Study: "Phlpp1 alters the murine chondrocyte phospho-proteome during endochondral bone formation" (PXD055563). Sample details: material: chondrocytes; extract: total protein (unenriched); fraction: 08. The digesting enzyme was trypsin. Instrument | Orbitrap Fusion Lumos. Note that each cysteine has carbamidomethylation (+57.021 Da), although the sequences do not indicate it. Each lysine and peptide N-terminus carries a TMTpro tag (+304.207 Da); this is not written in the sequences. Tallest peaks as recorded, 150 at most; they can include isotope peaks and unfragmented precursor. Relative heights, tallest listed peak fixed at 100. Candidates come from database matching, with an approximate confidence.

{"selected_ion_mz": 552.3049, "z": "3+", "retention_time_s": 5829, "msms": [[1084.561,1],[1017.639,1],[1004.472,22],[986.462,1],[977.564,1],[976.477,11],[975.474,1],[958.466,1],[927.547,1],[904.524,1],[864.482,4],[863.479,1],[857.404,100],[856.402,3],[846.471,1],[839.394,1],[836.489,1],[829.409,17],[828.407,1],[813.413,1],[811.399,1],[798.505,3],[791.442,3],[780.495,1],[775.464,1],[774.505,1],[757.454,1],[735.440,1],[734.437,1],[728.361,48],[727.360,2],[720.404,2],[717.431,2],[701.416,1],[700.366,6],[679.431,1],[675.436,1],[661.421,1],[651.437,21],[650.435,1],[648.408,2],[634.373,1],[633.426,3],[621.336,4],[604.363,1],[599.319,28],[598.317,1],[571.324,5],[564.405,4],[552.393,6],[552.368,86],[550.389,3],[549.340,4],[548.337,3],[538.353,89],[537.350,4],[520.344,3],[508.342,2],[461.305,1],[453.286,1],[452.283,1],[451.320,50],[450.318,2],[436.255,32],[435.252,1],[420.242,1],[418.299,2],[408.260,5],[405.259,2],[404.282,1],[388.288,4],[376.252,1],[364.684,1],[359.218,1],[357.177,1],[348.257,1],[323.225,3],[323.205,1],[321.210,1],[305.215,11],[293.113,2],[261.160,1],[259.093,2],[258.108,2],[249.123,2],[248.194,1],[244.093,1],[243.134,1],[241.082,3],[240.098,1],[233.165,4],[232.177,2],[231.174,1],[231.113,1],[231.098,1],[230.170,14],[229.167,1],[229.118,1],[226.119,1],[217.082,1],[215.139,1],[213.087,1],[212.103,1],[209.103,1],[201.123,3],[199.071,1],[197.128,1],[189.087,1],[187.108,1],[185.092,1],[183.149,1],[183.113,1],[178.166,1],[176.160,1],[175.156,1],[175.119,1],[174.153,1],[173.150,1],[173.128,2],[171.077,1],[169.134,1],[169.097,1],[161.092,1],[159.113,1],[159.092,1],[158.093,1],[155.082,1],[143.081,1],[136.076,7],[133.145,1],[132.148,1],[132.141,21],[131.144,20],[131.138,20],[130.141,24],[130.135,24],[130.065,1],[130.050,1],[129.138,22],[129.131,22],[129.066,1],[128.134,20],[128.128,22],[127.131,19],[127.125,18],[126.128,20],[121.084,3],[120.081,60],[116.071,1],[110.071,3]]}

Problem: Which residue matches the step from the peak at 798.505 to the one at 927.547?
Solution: The match is glutamate (E): gap 129.042, residue mass 129.043.

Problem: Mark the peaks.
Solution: 451.320 is y1 +K, 538.353 is y2 +S, 651.437 is y3 +L, 798.505 is y4 +F, 927.547 is y5 +E, 436.255 is b1 +M, 599.319 is b2 +Y, 728.361 is b3 +E, 857.404 is b4 +E, 1004.472 is b5 +F, 520.344 is y2-18, 633.426 is y3-18, 780.495 is y4-18, 839.394 is b4-18, 986.462 is b5-18, 408.260 is a1, 571.324 is a2, 700.366 is a3, 829.409 is a4, 976.477 is a5, 173.128 is LS-28 internal, 183.113 is LS-18 internal, 201.123 is LS internal, 231.098 is EE-28 internal, 233.165 is FL-28 internal, 241.082 is EE-18 internal, 259.093 is EE internal, 261.160 is FL internal, 293.113 is YE internal, 120.081 is immonium F, 136.076 is immonium Y, 305.215 is cleaved tag, 126.128 is tag reporter, 127.125 is tag reporter, 127.131 is tag reporter, 128.128 is tag reporter, 128.134 is tag reporter, 129.131 is tag reporter, 129.138 is tag reporter, 130.135 is tag reporter, 130.141 is tag reporter, 131.138 is tag reporter, 131.144 is tag reporter, 132.141 is tag reporter, 132.148 is tag reporter, 133.145 is tag reporter, 121.084 is immonium F M+1

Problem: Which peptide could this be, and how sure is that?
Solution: MYEEFLSK (99%)

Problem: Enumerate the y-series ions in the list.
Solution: y1, y2, y3, y4 and y5.